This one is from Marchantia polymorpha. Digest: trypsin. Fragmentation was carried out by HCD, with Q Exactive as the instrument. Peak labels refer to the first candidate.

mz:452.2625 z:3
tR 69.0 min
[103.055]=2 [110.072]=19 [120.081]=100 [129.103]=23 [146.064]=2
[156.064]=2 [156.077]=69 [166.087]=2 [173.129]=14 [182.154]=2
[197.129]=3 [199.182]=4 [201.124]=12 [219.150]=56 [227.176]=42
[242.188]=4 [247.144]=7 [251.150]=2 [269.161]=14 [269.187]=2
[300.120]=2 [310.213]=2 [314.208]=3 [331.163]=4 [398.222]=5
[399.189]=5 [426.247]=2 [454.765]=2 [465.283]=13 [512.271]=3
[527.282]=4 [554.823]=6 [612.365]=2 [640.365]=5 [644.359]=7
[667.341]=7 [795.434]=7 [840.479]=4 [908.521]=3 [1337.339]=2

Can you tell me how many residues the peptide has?
Residue count: 12.

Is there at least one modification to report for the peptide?
None.

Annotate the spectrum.
y1+ 156.077, y2+ 269.161, y4+ 465.283, y6+ 667.341, y7+ 795.434, y7++ 398.222, y8+ 908.521, y8++ 454.765, y10++ 554.823, b2+ 247.144, y2-H2O+ 251.150, a2+ 219.150, internal SL-CO 173.129, internal PV 197.129, internal LI-CO 199.182, internal SL 201.124, internal LI 227.176, internal IK 242.188, internal SDP 300.120, internal PVI 310.213, internal SLI 314.208, internal KSD 331.163, internal SDPV 399.189, H immonium 110.072, F immonium 120.081

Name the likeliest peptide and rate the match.
FVSLIKSDPVIH
ID confidence: 99%

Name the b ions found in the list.
b2.

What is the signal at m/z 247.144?
m/z 247.144 corresponds to b2+, i.e. the first 2 residues (FV), charge 1+.